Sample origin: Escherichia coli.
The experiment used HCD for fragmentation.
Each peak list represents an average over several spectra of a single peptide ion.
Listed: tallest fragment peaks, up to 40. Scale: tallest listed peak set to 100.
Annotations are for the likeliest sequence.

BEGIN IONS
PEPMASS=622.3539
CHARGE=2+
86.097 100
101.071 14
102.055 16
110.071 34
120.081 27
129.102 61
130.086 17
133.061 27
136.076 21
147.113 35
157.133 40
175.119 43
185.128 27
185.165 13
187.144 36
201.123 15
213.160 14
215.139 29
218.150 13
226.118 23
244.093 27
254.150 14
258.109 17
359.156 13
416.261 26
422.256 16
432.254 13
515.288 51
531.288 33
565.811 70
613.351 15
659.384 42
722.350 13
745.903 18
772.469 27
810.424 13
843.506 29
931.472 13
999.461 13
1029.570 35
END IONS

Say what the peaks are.
y1 +R (175.119) | y4 +AVA (416.261) | y5 +D (531.288) | y6 +K (659.384) | y7 +L (772.469) | y8 +A (843.506) | y8++ (422.256) | y10 +GE (1029.570) | y10++ (515.288) | y11++ +T (565.811) | b2 +LT (215.139) | b3-H2O (254.150) | a2 (187.144) | prec-H2O++ (613.351) | int(AL-CO) (157.133) | int(AL) (185.128) | int(GEA) (258.109) | int(TGEA) (359.156) | L/I immonium (86.097) | E immonium (102.055)

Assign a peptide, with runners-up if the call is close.
1) LTGEALKDAVAR - confident, 99%